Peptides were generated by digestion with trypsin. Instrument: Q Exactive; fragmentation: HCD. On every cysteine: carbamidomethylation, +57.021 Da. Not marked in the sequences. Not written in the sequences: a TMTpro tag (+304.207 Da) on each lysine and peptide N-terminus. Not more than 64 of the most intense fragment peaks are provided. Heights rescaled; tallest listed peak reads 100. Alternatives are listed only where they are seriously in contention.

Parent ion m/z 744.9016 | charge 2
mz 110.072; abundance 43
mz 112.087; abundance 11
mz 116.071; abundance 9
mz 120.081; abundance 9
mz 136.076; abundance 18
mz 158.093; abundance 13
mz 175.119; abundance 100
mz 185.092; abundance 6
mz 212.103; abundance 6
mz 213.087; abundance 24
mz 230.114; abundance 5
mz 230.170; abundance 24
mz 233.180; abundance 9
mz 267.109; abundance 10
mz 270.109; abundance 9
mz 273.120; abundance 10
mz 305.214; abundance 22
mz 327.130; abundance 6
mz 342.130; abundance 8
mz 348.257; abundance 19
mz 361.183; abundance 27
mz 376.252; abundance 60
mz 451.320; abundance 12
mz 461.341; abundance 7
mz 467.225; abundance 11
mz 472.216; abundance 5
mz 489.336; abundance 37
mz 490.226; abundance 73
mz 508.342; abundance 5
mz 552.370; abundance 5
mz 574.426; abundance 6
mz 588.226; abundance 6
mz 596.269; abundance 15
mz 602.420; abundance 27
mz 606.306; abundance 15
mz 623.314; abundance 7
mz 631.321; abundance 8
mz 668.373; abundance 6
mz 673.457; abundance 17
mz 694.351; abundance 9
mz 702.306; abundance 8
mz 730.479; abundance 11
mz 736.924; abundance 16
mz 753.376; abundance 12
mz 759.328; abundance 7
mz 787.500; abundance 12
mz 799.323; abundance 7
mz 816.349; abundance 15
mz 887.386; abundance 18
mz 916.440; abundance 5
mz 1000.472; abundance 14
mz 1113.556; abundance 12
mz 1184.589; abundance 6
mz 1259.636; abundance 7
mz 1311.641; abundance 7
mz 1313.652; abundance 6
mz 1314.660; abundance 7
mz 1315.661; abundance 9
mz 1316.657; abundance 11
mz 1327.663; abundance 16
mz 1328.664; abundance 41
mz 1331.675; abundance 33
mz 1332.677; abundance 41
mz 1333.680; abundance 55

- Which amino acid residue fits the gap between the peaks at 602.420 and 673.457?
  Difference 71.037, in line with alanine (A) (residue mass 71.037).

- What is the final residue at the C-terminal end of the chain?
  R, arginine.

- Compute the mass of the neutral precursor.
  Mass (neutral) 1487.789 Da, computed as (m/z − 1.00728) × 2.

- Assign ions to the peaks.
  175.119: y1 +R; 361.183: y3 +AD; 490.226: y4 +E; 702.306: y6 +PD; 759.328: y7 +G; 816.349: y8 +G; 887.386: y9 +A; 1000.472: y10 +L; 1113.556: y11 +L; 376.252: b1 +A; 489.336: b2 +L; 602.420: b3 +L; 673.457: b4 +A; 730.479: b5 +G; 787.500: b6 +G; 158.093: y1-NH3; 273.120: y2-NH3; 472.216: y4-H2O; 588.226: y5-NH3; 799.323: y8-NH3; 348.257: a1; 461.341: a2; 574.426: a3; 185.092: int PD-CO; 212.103: int GGP; 213.087: int PD; 270.109: int GPD; 327.130: int GGPD; 342.130: int PDE; 112.087: immonium R-NH3; 305.214: whole tag

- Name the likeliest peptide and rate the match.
  #1 ALLAGGPDEADR: very high, 99%

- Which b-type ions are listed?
  b1, b2, b3, b4, b5 and b6.